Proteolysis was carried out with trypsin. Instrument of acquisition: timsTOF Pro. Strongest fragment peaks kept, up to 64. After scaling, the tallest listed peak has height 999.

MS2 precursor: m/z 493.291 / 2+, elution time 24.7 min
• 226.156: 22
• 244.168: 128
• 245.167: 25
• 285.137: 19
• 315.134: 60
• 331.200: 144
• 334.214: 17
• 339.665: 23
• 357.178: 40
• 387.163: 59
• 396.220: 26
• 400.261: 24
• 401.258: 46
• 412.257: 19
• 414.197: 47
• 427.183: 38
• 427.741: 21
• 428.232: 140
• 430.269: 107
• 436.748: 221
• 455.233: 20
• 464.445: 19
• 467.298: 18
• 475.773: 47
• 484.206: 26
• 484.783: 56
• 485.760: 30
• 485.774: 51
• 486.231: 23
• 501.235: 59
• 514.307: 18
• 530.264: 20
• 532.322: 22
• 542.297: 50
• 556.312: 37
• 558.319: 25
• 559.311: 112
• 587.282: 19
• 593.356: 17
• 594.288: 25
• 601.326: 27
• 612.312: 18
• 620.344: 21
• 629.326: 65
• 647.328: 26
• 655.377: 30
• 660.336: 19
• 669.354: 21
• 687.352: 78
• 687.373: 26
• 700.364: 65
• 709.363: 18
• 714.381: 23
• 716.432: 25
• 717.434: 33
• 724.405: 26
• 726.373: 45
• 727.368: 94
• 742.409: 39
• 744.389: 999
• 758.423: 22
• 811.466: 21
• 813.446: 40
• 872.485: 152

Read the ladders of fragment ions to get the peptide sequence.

Taking the precursor at m/z 493.291 with its charge of 2+, we get a neutral mass of 984.567 Da.

y ladder from the C-terminus, baseline water + proton = 19.018:
y2 244.168: +225.150 = tentatively K + P, order unknown
y3 331.200: +87.032 = S
y4 430.269: +99.069 = V
y5 559.311: +129.042 = E
y6 687.373: +128.062 = Q
y7 744.389: +57.016 = G
y8 872.485: +128.096 = K
Beyond the last y ion, up to the whole peptide (MH+): 113.09 = L/I

b series, read from the N-terminus, beginning at a proton (1.007):
b ion 556.312: +555.305 = residues left unassigned
b ion 655.377: +99.065 = V
b ion 742.409: +87.032 = S
Step from the final b ion to the whole peptide (MH+ - H2O): 225.16 = tentatively K + P, order unknown

What the steps support is LKGQEVS(225.150 Da); they leave the rest open. L is written for L/I.

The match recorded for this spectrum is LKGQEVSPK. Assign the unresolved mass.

225.150: PK, 225.148 by calculation
Its calculated mass is 984.560 Da, and the precursor gives 984.567.

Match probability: 0.99
Ions assigned: 226.156 y2-H2O, 244.168 y2, 315.134 int(GQE), 331.200 y3, 357.178 int(QEV), 412.257 y4-H2O, 427.741 y8-H2O++, 428.232 y8-NH3++, 430.269 y4, 436.748 y8++, 484.783 parent-NH3++, 556.312 b5, 559.311 y5, 655.377 b6, 669.354 y6-H2O, 687.373 y6, 724.405 b7-H2O, 726.373 y7-H2O, 727.368 y7-NH3, 742.409 b7, 744.389 y7, 872.485 y8